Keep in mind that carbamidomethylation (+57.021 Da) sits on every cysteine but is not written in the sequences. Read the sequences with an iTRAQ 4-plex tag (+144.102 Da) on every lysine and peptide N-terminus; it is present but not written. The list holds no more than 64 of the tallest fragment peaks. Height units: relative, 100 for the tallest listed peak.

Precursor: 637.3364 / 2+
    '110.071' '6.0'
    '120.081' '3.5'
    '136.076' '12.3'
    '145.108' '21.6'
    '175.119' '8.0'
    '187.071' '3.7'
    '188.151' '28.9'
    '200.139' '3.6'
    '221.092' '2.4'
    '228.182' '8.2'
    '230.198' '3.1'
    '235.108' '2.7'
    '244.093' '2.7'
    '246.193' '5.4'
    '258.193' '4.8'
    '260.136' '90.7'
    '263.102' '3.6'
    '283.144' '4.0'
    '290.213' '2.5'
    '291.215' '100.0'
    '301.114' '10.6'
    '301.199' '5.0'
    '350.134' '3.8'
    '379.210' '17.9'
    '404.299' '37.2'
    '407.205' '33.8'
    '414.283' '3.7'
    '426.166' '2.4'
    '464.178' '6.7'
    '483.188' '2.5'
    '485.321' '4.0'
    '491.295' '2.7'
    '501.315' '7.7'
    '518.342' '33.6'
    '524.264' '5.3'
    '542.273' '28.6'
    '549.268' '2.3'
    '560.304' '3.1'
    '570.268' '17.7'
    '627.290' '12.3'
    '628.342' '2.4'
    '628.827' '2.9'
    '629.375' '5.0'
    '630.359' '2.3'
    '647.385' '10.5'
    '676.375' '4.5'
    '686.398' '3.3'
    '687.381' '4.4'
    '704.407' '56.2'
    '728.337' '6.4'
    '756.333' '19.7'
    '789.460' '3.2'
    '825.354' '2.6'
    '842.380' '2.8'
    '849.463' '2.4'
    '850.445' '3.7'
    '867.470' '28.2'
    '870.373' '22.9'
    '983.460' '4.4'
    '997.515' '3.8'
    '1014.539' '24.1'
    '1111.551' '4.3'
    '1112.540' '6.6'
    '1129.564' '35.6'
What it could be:
#1 DFYGENIK, probability 0.99
Modifications: only the fixed ones
Chemical formula: C53[13C]6H88N12[15N]2O17
Theoretical neutral mass: 1272.6594 Da
Explained intensity: 79%
Bonds covered: 7 of 7
Order not fixed by the main ion series: none
Identified fragments: immonium F = 120.081, immonium Y = 136.076, intact tag = 145.108, int. GE = 187.071, int. YG = 221.092, int. EN = 244.093, b1+ = 260.136, y1+ = 291.215, int. GEN = 301.114, int. YGE = 350.134, a2+ = 379.210, y2+ = 404.299, b2+ = 407.205, int. YGEN = 464.178, y3-NH3+ = 501.315, y3+ = 518.342, a3+ = 542.273, b3+ = 570.268, b4+ = 627.290, parent-NH3++ = 628.827, y4-H2O+ = 629.375, y4-NH3+ = 630.359, y4+ = 647.385, y5-H2O+ = 686.398, y5-NH3+ = 687.381, y5+ = 704.407, a5+ = 728.337, b5+ = 756.333, a6+ = 842.380, y6-H2O+ = 849.463, y6-NH3+ = 850.445, y6+ = 867.470, b6+ = 870.373, b7+ = 983.460, y7-NH3+ = 997.515, y7+ = 1014.539

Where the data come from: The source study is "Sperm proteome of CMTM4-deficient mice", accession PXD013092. Material from Mus musculus was analysed. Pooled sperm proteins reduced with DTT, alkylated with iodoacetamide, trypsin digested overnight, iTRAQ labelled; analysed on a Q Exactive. Sample conditions: material: sperm; itraq mix: Cmtm4 knockout and wild type. Peptides were generated by digestion with trypsin. Recorded on Q Exactive.